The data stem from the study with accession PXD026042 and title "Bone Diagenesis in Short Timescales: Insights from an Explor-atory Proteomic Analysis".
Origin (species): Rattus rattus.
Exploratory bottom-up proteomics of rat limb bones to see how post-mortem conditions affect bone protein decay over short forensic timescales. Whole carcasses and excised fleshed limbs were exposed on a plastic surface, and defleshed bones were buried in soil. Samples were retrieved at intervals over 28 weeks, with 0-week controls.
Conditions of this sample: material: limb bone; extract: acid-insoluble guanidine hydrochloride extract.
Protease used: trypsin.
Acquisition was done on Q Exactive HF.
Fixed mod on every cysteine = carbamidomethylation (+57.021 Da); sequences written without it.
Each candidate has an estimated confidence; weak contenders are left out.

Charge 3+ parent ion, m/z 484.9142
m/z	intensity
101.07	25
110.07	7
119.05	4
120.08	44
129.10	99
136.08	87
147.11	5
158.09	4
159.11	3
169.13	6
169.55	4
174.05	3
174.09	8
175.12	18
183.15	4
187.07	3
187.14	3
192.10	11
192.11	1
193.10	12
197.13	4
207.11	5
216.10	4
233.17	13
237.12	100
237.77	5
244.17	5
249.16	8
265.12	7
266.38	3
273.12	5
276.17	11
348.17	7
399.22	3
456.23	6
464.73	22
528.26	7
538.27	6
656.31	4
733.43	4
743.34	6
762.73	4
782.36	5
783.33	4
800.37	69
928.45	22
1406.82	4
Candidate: TYLFKGSQYW[Trp->Kynurenin]R - fairly high
Mods: oxidation to kynurenine on W10; Elemental formula: C69H97N17O18; Calculated mass: 1451.7197 Da; Mass error: +0.7 ppm; Intensity explained: 67%; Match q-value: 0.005; Source protein: Aa1018 (Vtn, Q7TQ11); Position in protein: 226-236; Measured neutral mass: 1451.721 Da; Residues whose order the peaks leave open: T1-Y2, Y9-W10
Ion assignments: immonium Q at 101.07, immonium F at 120.08, immonium Y at 136.08, y1-NH3 at 158.09, y1 at 175.12, internal SQ at 216.10, a2 at 237.12, b2 at 265.12, internal GSQ at 273.12, internal FK at 276.17, y2-NH3 at 348.17, y7-NH3(2+) at 456.23, y7(2+) at 464.73, y3 at 528.26, y8(2+) at 538.27, y4 at 656.31, y5 at 743.34, y6-H2O at 782.36, y6-NH3 at 783.33, y6 at 800.37, y7 at 928.45